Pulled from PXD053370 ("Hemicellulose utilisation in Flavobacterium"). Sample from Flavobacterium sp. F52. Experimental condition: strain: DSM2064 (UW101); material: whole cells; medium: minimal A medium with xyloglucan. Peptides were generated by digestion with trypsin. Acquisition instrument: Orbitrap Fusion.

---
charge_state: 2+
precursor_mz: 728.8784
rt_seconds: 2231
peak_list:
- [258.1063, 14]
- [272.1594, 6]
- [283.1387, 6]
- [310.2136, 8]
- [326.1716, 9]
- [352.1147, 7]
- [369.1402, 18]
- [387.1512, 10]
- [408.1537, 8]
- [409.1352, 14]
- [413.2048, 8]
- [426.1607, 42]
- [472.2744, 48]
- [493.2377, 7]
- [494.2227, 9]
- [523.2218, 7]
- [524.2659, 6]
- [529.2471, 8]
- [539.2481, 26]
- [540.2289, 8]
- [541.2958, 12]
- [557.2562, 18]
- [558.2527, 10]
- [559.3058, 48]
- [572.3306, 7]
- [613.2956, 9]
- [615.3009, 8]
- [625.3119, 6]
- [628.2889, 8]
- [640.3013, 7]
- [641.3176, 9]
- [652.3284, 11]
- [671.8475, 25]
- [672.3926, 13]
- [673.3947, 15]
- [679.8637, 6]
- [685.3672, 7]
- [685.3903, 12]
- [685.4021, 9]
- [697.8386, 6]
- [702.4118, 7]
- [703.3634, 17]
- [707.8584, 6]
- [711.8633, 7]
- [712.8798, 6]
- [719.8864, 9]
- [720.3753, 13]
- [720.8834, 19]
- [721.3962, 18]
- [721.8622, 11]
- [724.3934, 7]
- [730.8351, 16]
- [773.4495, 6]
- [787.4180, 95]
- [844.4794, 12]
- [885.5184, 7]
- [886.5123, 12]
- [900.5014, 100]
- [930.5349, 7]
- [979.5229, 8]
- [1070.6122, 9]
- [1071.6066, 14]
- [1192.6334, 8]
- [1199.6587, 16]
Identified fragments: 472.2744 is y4, 559.3058 is y5, 672.3926 is y6, 787.4180 is y7, 900.5014 is y8, 1070.6122 is y10, 1199.6587 is y11, 258.1063 is b2, 387.1512 is b3, 557.2562 is b5, 541.2958 is y5-H2O, 369.1402 is b3-H2O, 426.1607 is b4-H2O, 539.2481 is b5-H2O, 540.2289 is b5-NH3, 652.3284 is b6-H2O, 720.3753 is p-NH3++, 326.1716 is PLD internal, 413.2048 is DISP internal, 720.8834 is p-NH3++ iso1
First choice: EQEGLIDISPLDK - 99%
Modified residues: none
Chemical formula: C63H105N15O24
Theoretical neutral mass: 1455.7457 Da
Error: -2.4 ppm
Intensity explained: 57%
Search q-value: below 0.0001
Precursor neutral mass: 1455.742 Da
Residues whose order the peaks leave open: E1-Q2, G4-L5, P10-K13